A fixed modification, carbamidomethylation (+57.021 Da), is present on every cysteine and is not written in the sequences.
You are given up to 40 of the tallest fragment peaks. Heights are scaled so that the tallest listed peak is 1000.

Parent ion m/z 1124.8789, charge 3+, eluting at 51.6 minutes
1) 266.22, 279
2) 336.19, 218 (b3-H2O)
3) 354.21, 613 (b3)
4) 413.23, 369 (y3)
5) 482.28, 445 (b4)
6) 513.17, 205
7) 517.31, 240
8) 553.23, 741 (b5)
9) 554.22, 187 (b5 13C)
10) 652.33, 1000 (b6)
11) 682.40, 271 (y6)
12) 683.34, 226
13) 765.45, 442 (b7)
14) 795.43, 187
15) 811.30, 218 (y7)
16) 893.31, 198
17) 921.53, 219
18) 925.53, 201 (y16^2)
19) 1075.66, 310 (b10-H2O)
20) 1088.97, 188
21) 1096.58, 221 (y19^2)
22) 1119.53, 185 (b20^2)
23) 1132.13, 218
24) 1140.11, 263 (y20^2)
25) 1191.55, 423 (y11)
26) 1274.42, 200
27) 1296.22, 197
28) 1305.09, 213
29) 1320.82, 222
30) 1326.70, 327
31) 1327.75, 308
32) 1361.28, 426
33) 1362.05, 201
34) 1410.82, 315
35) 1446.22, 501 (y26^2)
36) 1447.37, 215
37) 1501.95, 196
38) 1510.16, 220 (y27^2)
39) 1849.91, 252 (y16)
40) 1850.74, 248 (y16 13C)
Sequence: SEHQAVLQSLSQTIECLQQGGHEEGLVHEK as its M+1 isotope [long shot, 35%]; SEHQAVLQSLSQ(+0.98)TIECLQQGGHEEGLVHEK [long shot, 25%]; SEHQAVLQSLSQTIECLQQ(+0.98)GGHEEGLVHEK [long shot, 10%]; SEHQAVLQ(+0.98)SLSQTIECLQQGGHEEGLVHEK [long shot, 10%]; other [long shot, 20%]
Organism: Homo sapiens

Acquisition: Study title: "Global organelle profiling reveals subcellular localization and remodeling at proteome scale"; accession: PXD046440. The study covers Homo sapiens and Human coronavirus OC43. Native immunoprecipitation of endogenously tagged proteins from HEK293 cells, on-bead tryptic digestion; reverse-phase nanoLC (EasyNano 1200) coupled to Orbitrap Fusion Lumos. Sample conditions: strain: HEK293; material: cells. Digestion of the proteins employed trypsin. Run on Orbitrap Fusion Lumos, fragmented with HCD. Fragment m/z values are accurate only to about 0.5.